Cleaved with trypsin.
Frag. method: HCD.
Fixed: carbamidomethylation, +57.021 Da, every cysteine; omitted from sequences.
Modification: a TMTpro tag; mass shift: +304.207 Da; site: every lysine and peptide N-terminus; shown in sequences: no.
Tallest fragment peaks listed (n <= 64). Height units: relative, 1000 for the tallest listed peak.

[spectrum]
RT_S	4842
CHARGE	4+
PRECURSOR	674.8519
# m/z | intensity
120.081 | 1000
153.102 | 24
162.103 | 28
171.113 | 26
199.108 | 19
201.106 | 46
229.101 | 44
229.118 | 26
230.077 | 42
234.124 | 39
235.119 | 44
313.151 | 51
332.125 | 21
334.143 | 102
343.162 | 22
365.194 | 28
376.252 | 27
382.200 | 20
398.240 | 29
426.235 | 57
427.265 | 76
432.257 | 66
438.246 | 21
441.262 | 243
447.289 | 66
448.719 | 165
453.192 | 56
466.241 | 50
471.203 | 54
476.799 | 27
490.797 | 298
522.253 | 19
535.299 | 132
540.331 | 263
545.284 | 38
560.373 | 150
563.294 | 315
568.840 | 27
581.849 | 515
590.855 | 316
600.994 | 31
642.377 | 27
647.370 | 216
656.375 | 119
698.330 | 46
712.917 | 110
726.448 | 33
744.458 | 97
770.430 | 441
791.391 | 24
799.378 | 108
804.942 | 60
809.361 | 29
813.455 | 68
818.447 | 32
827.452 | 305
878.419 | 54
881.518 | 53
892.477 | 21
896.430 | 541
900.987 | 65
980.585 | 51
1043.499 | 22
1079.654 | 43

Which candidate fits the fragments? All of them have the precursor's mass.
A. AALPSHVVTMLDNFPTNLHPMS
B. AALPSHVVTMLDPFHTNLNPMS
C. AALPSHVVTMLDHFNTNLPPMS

A, that is, AALPSHVVTMLDNFPTNLHPMS.

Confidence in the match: 99%
Annotated peaks:
120.08 → F immonium
171.11 → internal-PT-CO
199.11 → internal-PT
201.11 → internal-PM-CO
229.10 → internal-PM
229.12 → internal-LD
230.08 → internal-DN
235.12 → internal-HP
313.15 → internal-PTN
334.14 → y3
343.16 → internal-LDN
365.19 → internal-NLH
376.25 → b1
426.24 → internal-PTNL
432.26 → b6-H2O^2
441.26 → b6^2
447.29 → b2
448.72 → y8^2
453.19 → y4-H2O
466.24 → internal-TNLH
471.20 → y4
490.80 → b7^2
522.25 → y9^2
540.33 → b8^2
560.37 → b3
563.29 → internal-PTNLH
581.85 → b9-H2O^2
590.86 → b9^2
647.37 → b10-H2O^2
656.38 → b10^2
698.33 → y6
712.92 → b11^2
726.45 → b5-H2O
744.46 → b5
770.43 → b12^2
799.38 → y7
818.45 → b13-H2O^2
827.45 → b13^2
878.42 → y8-H2O
881.52 → b6
892.48 → b14-NH3^2
896.43 → y8
900.99 → b14^2
980.59 → b7
1043.50 → y9
1079.65 → b8